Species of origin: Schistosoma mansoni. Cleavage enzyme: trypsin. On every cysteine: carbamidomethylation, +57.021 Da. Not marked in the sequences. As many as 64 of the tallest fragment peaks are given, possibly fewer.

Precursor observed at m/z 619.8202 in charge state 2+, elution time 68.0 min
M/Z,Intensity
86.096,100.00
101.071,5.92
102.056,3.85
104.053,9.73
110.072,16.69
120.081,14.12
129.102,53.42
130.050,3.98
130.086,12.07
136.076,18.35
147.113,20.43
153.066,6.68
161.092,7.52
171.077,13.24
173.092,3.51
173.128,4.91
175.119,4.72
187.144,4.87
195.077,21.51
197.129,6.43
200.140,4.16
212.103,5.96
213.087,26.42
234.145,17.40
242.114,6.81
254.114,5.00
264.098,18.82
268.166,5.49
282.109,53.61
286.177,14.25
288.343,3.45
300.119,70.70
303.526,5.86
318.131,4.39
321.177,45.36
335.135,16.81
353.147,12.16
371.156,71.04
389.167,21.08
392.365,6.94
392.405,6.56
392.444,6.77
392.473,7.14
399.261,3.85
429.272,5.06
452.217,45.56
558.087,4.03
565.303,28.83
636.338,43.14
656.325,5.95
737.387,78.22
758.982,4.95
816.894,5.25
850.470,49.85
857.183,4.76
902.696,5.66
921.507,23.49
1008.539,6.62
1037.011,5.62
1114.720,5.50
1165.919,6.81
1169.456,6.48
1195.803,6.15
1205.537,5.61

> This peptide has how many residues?
12 residues.

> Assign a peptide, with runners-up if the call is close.
  [+42.0106]-STSALTALMSSK (prob. 0.99)

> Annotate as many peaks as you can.
ion	m/z
immonium L/I	86.096
a1	102.056
immonium M	104.053
y1-H2O	129.102
b1	130.050
y1-NH3	130.086
y1	147.113
TA internal	173.092
b2-H2O	213.087
y2	234.145
ALT-H2O internal	268.166
ALT internal	286.177
b3-H2O	300.119
b3	318.131
y3	321.177
b4-H2O	371.156
b4	389.167
LTAL internal	399.261
y4	452.217
y5	565.303
y6	636.338
b7-H2O	656.325
y7	737.387
y8	850.470
y9	921.507
y10	1008.539

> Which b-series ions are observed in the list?
b1, b3 and b4.

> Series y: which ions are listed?
y1, y2, y3, y4, y5, y6, y7, y8, y9 and y10.